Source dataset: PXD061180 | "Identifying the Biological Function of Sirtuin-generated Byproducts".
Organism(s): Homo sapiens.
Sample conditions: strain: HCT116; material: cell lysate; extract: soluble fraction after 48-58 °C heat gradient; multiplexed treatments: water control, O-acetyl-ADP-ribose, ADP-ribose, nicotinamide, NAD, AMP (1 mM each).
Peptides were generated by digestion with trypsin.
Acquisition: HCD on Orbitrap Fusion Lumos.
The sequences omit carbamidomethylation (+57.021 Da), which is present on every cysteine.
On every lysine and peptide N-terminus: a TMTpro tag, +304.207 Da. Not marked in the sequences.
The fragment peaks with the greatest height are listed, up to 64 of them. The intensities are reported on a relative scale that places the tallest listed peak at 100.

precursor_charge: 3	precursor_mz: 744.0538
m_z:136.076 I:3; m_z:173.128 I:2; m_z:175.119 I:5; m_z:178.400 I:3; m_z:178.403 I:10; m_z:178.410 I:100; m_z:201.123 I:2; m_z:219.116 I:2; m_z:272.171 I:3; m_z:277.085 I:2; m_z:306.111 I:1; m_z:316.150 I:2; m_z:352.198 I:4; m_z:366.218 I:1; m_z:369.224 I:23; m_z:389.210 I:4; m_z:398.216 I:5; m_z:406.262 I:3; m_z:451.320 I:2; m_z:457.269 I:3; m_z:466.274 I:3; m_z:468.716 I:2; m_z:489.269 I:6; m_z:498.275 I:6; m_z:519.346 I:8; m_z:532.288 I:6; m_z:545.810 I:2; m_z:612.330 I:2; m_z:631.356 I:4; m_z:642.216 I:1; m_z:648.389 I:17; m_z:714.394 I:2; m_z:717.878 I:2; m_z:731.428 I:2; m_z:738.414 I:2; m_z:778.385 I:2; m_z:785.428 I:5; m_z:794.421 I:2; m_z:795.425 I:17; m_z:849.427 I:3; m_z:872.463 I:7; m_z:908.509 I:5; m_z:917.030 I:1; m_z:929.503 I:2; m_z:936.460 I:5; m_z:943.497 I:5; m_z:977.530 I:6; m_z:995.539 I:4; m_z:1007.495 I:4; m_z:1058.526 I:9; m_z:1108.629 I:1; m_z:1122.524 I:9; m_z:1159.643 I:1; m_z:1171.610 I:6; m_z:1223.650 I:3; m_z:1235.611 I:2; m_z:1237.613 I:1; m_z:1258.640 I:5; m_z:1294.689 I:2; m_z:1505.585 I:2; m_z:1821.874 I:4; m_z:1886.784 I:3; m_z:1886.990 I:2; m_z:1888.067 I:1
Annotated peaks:
175.119	y1 +R
272.171	y2 +P
369.224	y3 +P
532.288	y4 +Y
631.356	y5 +V
778.385	y6 +M(ox)
849.427	y7 +A
936.460	y8 +S
1007.495	y9 +A
1122.524	y10 +D
1235.611	y11 +L
406.262	b1 +T
519.346	b2 +L
648.389	b3 +E
795.425	b4 +M(ox)
908.509	b5 +L
995.539	b6 +S
1108.629	b7 +L
1223.650	b8 +D
1294.689	b9 +A
352.198	y3-NH3
714.394	y6-CH4SO
785.428	y7-CH4SO
872.463	y8-CH4SO
943.497	y9-CH4SO
1058.526	y10-CH4SO
1171.610	y11-CH4SO
1258.640	y12-CH4SO
731.428	b4-CH4SO
977.530	b6-H2O
306.111	internal SAM(ox)
316.150	internal SLD
136.076	imm Y
Top hit: TLEM(ox)LSLDASAM(ox)VYPPR [almost certain]
Chemical formula: C91[13C]7H161N21[15N]2O31S2
Theoretical neutral mass: 2229.1346 Da
Intensity explained: 50%
Cleavages seen: 16 of 16
Source protein: E3 ubiquitin-protein ligase LRSAM1 (LRSAM1, Q6UWE0)
Organism: Homo sapiens
Neutral mass: 2229.140 Da
Order not shown by the fragments: none